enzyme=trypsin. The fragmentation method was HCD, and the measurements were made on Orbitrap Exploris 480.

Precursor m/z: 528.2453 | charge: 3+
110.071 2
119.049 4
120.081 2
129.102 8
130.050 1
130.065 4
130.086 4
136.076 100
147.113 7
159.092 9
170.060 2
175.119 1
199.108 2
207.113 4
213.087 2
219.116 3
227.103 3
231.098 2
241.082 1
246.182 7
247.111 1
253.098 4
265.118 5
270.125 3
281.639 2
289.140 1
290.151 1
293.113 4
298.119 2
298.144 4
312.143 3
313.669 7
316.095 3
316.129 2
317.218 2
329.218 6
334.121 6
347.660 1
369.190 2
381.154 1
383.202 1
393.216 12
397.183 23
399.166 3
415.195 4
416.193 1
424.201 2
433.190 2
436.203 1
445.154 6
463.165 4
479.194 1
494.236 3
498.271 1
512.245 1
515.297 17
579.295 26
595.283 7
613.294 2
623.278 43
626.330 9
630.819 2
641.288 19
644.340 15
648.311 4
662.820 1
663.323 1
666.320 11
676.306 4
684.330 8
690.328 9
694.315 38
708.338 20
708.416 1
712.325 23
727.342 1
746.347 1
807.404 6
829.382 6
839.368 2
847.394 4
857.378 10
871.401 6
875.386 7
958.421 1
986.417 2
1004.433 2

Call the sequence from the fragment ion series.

The precursor at m/z 528.2453 with charge 3+ has a neutral mass of 1581.714 Da.

y-ion series, C-terminus onward, starting at 19.018 (water plus a proton):
y1 147.113: +128.095 = K
y2 246.182: +99.069 = V
y3 393.216: +147.034 = M(+15.99)
y4 579.295: +186.079 = W
y5 708.338: +129.043 = E
y6 871.401: +163.063 = Y
From: last y ion; to: whole peptide (MH+); difference: 711.32 = a gap that this step does not resolve

b ladder, read from the N-terminal end, beginning with a proton (1.007):
b? 415.195: +414.188 = a gap that this step does not resolve
b? 512.245: +97.050 = P
b? 641.288: +129.043 = E
b? 712.325: +71.037 = A
b? 875.386: +163.061 = Y
b? 1004.433: +129.047 = E

Reading, N- to C-terminus: [414.188 Da]PEAYEWM[Oxidation]VK (unresolved stretches are given as masses).

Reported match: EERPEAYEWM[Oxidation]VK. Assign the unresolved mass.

414.188: EER, 414.186 by calculation
Peptide mass: 1581.713 Da (calculated).

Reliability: very strong
Peak labels: 136.076: imm Y, 623.278: b5-H2O, 694.315: b6-H2O, 579.295: y4, 712.325: b6, 397.183: b3-H2O, 708.338: y5, 641.288: b5, 515.297: y4-CH4SO, 644.340: y5-CH4SO, 393.216: y3, 857.378: b7-H2O, 690.328: y5-H2O, 159.092: imm W, 129.102: y1-H2O, 684.330: a6, 246.182: y2, 147.113: y1, 875.386: b7, 445.154: int(EWM[Oxidation]-H2O), 807.404: y6-CH4SO, 329.218: y3-CH4SO, 334.121: int(WM[Oxidation]), 871.401: y6, 265.118: int(YE-CO), 130.086: y1-NH3, 847.394: a7, 463.165: int(EWM[Oxidation]), 293.113: int(YE), 415.195: b3, 227.103: int(PE), 312.143: b5-H2O 2+, 219.116: int(M[Oxidation]V-CO), 494.236: b4-H2O, 1004.433: b8, 613.294: a5, 281.639: y4-NH3 2+, 986.417: b8-H2O, 316.129: int(EW), 231.098: a2, 199.108: int(PE-CO), 433.190: int(WM[Oxidation]V), 630.819: y10-CH4SO 2+, 298.119: int(EW-H2O), 479.194: int(YEW), 241.082: b2-H2O, 512.245: b4, 383.202: int(ERP), 436.203: y6 2+, 663.323: y10 2+ M+1, 290.151: y4 2+, 727.342: y11 2+, 247.111: int(M[Oxidation]V), 662.820: y10 2+, 347.660: b6-H2O 2+